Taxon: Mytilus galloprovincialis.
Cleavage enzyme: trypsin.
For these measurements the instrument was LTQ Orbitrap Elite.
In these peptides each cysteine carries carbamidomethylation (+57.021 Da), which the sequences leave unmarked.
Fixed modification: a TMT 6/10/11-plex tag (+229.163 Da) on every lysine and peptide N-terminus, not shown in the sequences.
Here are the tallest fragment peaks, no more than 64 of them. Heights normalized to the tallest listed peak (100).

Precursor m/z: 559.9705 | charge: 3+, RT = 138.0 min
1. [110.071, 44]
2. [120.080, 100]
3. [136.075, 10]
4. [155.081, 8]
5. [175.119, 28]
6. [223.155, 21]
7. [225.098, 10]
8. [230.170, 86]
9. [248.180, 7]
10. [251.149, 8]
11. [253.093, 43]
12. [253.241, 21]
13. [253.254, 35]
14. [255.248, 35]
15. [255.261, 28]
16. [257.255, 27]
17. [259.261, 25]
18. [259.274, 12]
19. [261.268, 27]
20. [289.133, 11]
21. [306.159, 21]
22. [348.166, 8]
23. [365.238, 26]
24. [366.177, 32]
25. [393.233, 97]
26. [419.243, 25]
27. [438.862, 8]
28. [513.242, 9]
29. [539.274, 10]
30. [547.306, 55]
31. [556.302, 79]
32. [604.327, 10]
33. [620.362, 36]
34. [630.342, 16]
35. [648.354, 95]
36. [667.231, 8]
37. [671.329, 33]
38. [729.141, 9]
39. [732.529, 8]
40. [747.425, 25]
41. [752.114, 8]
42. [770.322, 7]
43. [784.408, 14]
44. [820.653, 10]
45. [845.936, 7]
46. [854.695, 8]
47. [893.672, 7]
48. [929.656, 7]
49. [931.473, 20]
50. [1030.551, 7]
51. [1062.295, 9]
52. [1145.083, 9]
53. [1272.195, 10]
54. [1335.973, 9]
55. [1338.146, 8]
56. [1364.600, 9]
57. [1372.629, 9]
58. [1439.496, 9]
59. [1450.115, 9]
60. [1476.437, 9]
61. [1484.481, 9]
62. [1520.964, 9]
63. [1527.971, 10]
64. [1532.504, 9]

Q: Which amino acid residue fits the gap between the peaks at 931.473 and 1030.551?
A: The gap equals 99.078 and corresponds to valine (V), which has a residue mass of 99.068.

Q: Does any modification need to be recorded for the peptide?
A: No, none to report.

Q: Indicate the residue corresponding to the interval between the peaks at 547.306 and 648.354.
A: Difference 101.048, in line with threonine (T) (residue mass 101.048).

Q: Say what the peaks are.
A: 175.119: y1; 306.159: y2; 419.243: y3; 556.302: y4; 671.329: y5; 784.408: y6; 931.473: y7; 1030.551: y8; 393.233: b1; 547.306: b3; 648.354: b4; 747.425: b5; 289.133: y2-NH3; 539.274: y4-NH3; 365.238: a1; 620.362: a4; 155.081: int(PG); 223.155: int(HI-CO); 225.098: int(DH-CO); 251.149: int(HI); 253.093: int(DH); 366.177: int(LDH); 513.242: int(FLDH); 110.071: imm. H; 120.080: imm. F; 136.075: imm. Y; 230.170: cleaved tag

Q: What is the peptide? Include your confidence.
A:
- YPGTVFLDHIMR - 99%

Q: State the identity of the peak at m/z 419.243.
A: m/z 419.243 represents y3, namely the last 3 residues (IMR), charge 1+.

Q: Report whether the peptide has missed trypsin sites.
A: It has none.

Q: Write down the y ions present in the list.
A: y1, y2, y3, y4, y5, y6, y7 and y8.

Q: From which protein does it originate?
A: ATP-citrate synthase (MGAL_10B008351, A0A8B6DV70), residues 678 to 689.